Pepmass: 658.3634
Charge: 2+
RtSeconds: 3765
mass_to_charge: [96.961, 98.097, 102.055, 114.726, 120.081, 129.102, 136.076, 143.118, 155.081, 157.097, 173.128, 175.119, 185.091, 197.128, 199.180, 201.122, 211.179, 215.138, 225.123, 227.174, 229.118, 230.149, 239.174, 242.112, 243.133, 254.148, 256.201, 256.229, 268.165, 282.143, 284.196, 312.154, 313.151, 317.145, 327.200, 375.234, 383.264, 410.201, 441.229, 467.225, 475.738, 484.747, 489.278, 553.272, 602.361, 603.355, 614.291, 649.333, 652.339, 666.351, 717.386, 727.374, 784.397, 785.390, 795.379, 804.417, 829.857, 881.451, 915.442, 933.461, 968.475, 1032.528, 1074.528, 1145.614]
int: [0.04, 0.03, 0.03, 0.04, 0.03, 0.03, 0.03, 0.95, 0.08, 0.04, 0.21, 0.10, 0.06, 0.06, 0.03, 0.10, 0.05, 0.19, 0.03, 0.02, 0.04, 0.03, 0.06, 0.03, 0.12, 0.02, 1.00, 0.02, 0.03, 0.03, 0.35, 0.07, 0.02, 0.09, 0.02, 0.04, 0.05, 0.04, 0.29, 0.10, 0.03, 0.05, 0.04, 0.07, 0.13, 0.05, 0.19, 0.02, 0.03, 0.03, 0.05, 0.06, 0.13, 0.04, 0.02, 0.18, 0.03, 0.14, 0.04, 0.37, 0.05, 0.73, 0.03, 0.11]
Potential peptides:
1. [Carbamidomethyl]-LLVESDINSIR, probability 80%
Observed mass: 1314.712 Da
Peak identities:
* 102.055 = imm. E
* 143.118 = a1
* 173.128 = internal SI-CO
* 175.119 = y1
* 201.122 = internal SI
* 229.118 = internal VE
* 256.201 = a2
* 284.196 = b2
* 375.234 = y3
* 383.264 = b3
* 489.278 = y4
* 602.361 = y5
* 717.386 = y6
* 804.417 = y7
* 915.442 = y8-H2O
* 933.461 = y8
* 1032.528 = y9
* 1145.614 = y10

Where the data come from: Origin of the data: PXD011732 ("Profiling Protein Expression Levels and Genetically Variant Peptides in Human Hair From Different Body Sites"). Biological source: Homo sapiens. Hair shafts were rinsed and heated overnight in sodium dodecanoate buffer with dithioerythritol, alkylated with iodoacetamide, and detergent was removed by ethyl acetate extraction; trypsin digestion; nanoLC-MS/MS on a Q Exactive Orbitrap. Digestion protease: trypsin. Instrument used: Q Exactive. Fragmentation used: HCD.